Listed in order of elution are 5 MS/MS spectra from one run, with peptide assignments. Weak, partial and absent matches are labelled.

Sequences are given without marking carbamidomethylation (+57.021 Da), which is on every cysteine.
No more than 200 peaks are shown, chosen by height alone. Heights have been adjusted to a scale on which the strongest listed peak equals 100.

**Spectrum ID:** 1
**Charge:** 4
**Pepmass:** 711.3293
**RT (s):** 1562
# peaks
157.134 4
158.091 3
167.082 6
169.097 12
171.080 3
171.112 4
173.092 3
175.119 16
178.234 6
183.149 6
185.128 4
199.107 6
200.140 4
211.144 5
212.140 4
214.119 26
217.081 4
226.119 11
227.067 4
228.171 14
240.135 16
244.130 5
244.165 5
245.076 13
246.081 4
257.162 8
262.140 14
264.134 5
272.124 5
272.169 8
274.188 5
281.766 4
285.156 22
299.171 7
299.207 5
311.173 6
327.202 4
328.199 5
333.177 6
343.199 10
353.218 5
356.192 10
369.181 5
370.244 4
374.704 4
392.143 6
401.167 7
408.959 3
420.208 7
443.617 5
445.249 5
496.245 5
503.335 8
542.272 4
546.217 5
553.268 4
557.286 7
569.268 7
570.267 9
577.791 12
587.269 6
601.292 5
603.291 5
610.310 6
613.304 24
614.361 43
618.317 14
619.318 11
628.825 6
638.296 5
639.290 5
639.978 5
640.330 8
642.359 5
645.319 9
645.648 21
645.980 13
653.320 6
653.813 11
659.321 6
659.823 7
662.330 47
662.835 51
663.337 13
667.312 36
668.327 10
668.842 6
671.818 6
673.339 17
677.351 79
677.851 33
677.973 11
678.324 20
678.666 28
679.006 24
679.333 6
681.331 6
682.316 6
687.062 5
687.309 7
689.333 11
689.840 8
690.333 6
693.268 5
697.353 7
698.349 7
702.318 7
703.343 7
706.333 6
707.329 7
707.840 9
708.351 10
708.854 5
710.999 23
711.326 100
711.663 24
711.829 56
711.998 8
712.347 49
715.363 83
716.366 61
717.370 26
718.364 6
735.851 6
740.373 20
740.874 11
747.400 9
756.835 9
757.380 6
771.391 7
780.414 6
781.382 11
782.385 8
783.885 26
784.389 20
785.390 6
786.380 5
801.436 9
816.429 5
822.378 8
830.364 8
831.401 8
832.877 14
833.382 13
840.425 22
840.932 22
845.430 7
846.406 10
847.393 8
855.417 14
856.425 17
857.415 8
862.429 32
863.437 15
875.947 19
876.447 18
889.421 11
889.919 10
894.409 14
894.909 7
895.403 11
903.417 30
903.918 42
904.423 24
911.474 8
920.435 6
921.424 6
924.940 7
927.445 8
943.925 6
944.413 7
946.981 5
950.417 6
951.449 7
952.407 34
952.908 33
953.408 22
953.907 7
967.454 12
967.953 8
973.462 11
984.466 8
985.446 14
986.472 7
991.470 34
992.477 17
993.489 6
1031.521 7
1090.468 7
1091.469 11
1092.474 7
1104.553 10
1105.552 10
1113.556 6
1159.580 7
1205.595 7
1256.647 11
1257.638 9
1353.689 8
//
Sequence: MPSVS[Phospho]KAAAAALSGS[Phospho]PPQTEKPTHYR 45%; or MPS[Phospho]VSKAAAAALSGS[Phospho]PPQTEKPTHYR 45%
Localization is not certain.
Observed mass: 2841.288 Da
Peak assignments, taking the likeliest candidate: 158.091 y1-NH3, 175.119 y1, 214.119 internal AAA, 285.156 internal AAAA, 327.202 internal KPT, 343.199 internal AALS, 628.825 y10(2+), 668.842 y11-NH3(2+), 673.339 y5, 677.351 y11(2+), 677.851 y11(2+)+i, 693.268 b6-NH3, 711.326 prec(4+), 740.373 y13-H3PO4(2+), 740.874 y13-H3PO4(2+)+i, 783.885 y14-H3PO4(2+), 784.389 y14-H3PO4(2+)+i, 801.436 y6, 832.877 y14(2+), 833.382 y14(2+)+i, 840.425 y15-H3PO4(2+), 840.932 y15-H3PO4(2+)+i, 857.415 b18-H3PO4(2+), 875.947 y16-H3PO4(2+), 876.447 y16-H3PO4(2+)+i, 889.421 y15(2+), 889.919 y15(2+)+i, 911.474 y17-H3PO4(2+), 924.940 y16(2+), 946.981 y18-H3PO4(2+), 951.449 y17-H2O(2+), 1031.521 y8, 1159.580 y9, 1256.647 y10, 1353.689 y11

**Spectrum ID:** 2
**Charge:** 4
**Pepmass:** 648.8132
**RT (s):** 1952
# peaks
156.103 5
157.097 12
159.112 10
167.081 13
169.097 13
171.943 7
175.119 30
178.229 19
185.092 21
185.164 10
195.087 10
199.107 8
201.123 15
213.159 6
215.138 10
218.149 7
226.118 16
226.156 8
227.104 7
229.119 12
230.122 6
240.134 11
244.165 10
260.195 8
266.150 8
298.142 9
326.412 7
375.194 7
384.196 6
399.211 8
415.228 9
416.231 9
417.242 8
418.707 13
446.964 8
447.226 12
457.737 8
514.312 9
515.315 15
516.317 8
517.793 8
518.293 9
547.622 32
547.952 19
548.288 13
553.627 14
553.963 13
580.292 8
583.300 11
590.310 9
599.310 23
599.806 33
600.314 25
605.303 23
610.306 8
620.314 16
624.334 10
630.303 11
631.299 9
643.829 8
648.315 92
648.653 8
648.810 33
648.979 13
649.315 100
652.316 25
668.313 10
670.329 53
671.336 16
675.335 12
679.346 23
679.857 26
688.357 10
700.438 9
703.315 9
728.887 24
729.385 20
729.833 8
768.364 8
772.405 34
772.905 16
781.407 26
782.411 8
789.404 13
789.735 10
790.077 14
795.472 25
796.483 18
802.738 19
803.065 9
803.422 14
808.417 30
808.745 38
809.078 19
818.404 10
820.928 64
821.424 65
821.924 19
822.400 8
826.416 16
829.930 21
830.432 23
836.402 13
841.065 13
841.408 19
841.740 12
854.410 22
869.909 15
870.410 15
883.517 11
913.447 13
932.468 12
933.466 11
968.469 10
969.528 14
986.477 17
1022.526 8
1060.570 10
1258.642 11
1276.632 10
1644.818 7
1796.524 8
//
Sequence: AGGGRPSSPSPSVVS[Phospho]EKEKEELER 85%; or AGGGRPSSPSPS[Phospho]VVSEKEKEELER 10%
Localization is not certain.
Modifications: phosphorylation on S15 | Molecular formula: C104H175N32O43P | Precursor error: +0.3 ppm | Intensity explained: 32% | Observed mass: 2591.224 Da | Order taken from the database: G2-R5, P6-S7, P11-E16, L22-E23
Peak assignments, taking the likeliest candidate: 175.119 y1, 375.194 b9-H2O(2+), 384.196 b9(2+), 399.211 b5, 417.242 y3, 418.707 b10-H2O(2+), 457.737 y7-H2O(2+), 580.292 y14(3+), 583.300 b7, 610.306 b14-NH3(2+), 652.316 b8-H2O, 670.329 b8, 671.336 b8+i, 675.335 y5, 679.346 y11-H3PO4(2+), 728.887 y12-H3PO4(2+), 729.385 y12-H3PO4(2+)+i, 772.405 y13-H3PO4(2+), 772.905 y13-H3PO4(2+)+i, 803.422 y6, 820.928 y14-H3PO4(2+), 821.424 y14-H3PO4(2+)+i, 821.924 y14-H3PO4(2+)+2i, 826.416 a10, 836.402 b10-H2O, 841.065 y23(3+), 854.410 b10, 869.909 y14(2+), 870.410 y14(2+)+i, 913.447 y15(2+), 932.468 y7, 933.466 y7+i, 1060.570 y8, 1258.642 y10-H3PO4

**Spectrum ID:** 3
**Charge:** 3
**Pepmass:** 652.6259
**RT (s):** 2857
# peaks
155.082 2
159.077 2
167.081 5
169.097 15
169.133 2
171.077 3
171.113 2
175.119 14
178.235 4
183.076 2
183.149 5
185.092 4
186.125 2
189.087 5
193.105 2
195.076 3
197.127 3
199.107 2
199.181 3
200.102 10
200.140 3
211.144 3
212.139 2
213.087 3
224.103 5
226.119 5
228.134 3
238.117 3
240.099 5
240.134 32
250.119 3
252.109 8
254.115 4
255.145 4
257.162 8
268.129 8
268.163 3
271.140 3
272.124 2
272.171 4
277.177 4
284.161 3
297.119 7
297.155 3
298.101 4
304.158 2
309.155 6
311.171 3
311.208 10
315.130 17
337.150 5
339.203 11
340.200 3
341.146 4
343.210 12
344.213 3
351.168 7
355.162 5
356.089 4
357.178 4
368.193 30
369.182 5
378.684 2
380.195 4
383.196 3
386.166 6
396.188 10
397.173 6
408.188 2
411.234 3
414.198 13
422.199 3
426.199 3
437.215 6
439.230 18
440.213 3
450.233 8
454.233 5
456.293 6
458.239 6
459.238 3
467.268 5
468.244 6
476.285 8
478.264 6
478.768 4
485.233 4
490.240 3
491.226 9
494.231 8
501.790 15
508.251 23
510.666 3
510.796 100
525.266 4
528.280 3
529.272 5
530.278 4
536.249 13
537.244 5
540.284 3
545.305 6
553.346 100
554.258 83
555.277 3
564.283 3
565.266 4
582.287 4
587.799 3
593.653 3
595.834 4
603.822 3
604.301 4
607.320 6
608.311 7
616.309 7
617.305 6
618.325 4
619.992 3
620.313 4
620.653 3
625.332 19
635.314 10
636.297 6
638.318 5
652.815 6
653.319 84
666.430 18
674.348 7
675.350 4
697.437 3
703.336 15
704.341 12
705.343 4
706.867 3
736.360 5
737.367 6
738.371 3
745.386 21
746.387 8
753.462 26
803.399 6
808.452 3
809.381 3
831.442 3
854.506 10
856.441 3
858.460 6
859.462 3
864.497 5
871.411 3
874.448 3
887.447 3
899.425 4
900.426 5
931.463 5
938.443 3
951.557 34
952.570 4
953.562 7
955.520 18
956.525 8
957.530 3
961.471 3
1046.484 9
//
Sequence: S[Phospho]PSDSSTASTPIAEQIER 25%; or SPSDSSTAS[Phospho]TPIAEQIER 15%; or SPSDSS[Phospho]TASTPIAEQIER 10%; or SPSDSSTAST[Phospho]PIAEQIER 10%; or something unlisted 40%
Localization is not certain.
Observed mass: 1954.856 Da
Peak assignments, taking the likeliest candidate: 167.081 b2-H3PO4, 175.119 y1, 254.115 b3-H3PO4, 304.158 y2, 478.264 y8(2+), 478.768 y8(2+)+i, 528.280 y4-NH3, 545.305 y4, 674.348 y5, 675.350 y5+i, 745.386 y6, 746.387 y6+i, 858.460 y7, 859.462 y7+i, 955.520 y8, 956.525 y8+i, 957.530 y8+2i

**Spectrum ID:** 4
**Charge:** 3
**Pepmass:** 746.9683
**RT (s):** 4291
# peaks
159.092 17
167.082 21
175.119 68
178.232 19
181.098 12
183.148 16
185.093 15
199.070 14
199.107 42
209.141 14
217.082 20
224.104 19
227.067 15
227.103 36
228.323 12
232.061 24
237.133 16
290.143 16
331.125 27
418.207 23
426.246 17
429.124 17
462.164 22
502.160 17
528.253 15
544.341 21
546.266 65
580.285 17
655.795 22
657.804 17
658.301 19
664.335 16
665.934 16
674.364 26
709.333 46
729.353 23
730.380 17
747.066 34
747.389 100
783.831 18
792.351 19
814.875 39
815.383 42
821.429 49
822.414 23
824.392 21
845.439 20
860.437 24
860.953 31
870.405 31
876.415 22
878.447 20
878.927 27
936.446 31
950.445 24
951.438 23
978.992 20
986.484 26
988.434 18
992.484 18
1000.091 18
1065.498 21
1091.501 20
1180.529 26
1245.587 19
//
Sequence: DTNMIPGS[Phospho]PGS[Phospho]AELESGFNR 99%
Modifications: phosphorylation on S8 and phosphorylation on S11 | Molecular formula: C86H137N25O39P2S | Precursor error: +5.8 ppm | Intensity explained: 17% | Observed mass: 2237.883 Da | Order taken from the database: D1-T2, I5-E13, S16-N19
Peak assignments: 175.119 y1, 199.070 b2-H2O, 217.082 b2, 331.125 b3, 462.164 b4, 580.285 y5, 709.333 y6, 783.831 y15-H3PO4(2+), 822.414 y7, 1245.587 y12-H3PO4

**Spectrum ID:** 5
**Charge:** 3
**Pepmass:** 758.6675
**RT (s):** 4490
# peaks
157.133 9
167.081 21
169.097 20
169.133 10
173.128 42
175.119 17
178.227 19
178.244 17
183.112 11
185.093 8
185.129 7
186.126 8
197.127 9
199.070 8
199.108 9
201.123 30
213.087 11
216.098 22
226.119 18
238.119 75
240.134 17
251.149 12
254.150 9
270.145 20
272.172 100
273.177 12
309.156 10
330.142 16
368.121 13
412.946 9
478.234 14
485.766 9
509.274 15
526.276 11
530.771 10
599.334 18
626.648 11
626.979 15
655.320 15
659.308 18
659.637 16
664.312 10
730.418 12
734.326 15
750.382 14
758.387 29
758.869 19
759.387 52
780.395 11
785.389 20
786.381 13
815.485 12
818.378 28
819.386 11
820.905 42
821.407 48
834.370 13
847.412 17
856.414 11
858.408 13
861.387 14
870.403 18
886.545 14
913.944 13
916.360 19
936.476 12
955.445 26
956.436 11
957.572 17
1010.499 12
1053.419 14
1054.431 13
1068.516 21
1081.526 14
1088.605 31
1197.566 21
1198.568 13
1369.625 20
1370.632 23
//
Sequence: SLS[Phospho]PAATVTAELHYEQGS[Phospho]PR 90%; or S[Phospho]LSPAATVTAELHYEQGS[Phospho]PR 10%
Localization is not certain.
Modifications: phosphorylation on S3 and phosphorylation on S18 | Molecular formula: C91H146N26O38P2 | Precursor error: +1.8 ppm | Intensity explained: 49% | Observed mass: 2272.981 Da | Order taken from the database: S1-L2, P4-A6, T7-V8, T9-L12, Y14-S18
Peak assignments, taking the likeliest candidate: 169.097 internal PA, 173.128 a2, 175.119 y1, 183.112 b2-H2O, 201.123 b2, 240.134 internal PAA, 251.149 internal LH, 270.145 b3-H3PO4, 272.172 y2, 273.177 y2+i, 368.121 b3, 509.274 b6-H3PO4, 526.276 y5-H3PO4, 655.320 y6-H3PO4, 734.326 y12(2+), 785.389 y14-H3PO4(2+), 818.378 y7-H3PO4, 819.386 y7-H3PO4+i, 820.905 y15-H3PO4(2+), 821.407 y15-H3PO4(2+)+i, 834.370 y14(2+), 856.414 y16-H3PO4(2+), 861.387 y15-NH3(2+), 916.360 y7, 955.445 y8-H3PO4, 1010.499 b11-H3PO4, 1053.419 y8, 1054.431 y8+i, 1068.516 y9-H3PO4, 1197.566 y10-H3PO4, 1198.568 y10-H3PO4+i, 1369.625 y12-H3PO4, 1370.632 y12-H3PO4+i

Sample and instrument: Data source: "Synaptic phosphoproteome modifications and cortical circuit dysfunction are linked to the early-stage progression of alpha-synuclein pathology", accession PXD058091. Taxon: Mus musculus. Sample conditions: strain: C57; material: sensorimotor cortex homogenate; treatment: monomeric alpha-synuclein (control); time: 3 months post-injection; extract: phosphopeptide enrichment (PolyMAC). Proteolysis was carried out with trypsin. Note that the data were acquired on Orbitrap Fusion Lumos with HCD fragmentation.